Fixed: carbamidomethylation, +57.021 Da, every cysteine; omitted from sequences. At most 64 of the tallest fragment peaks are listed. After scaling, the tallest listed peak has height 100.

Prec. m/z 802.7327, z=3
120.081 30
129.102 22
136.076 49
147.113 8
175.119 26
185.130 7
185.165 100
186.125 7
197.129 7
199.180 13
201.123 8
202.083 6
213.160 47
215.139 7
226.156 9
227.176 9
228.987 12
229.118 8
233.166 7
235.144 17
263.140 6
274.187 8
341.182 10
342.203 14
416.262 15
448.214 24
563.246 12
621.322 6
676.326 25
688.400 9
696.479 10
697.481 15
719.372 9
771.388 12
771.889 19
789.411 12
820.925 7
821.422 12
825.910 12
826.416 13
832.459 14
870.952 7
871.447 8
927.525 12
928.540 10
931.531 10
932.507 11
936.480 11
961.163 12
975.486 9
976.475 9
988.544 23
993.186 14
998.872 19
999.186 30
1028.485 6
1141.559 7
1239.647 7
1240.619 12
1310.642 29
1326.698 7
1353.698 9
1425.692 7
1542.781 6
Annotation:
| m/z | ion |
|---|---|
| 175.119 | y1 +R |
| 448.214 | y4 +GSE |
| 563.246 | y5 +N(deam) |
| 676.326 | y6 +I |
| 789.411 | y7 +I |
| 936.480 | y8 +F |
| 1310.642 | y12 |
| 825.910 | y15++ +PKD |
| 213.160 | b2 +LV |
| 342.203 | b3 +E |
| 185.165 | a2 |
| 199.180 | internal II-CO |
| 201.123 | internal VE-CO |
| 226.156 | internal PK |
| 227.176 | internal II |
| 229.118 | internal VE |
| 341.182 | internal DPK |
| 120.081 | imm(F) |
| 136.076 | imm(Y) |
| 826.416 | y15++ M+1 |
Suggested sequence: LVEIGEDPKDPGGYFIIN(deam)GSER [confident]
Theoretical neutral mass: 2405.1751 Da | Bonds covered: 10 of 21 | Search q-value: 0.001

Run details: Proteolytic enzyme: trypsin. Data were collected with HCD fragmentation on Orbitrap Exploris 480.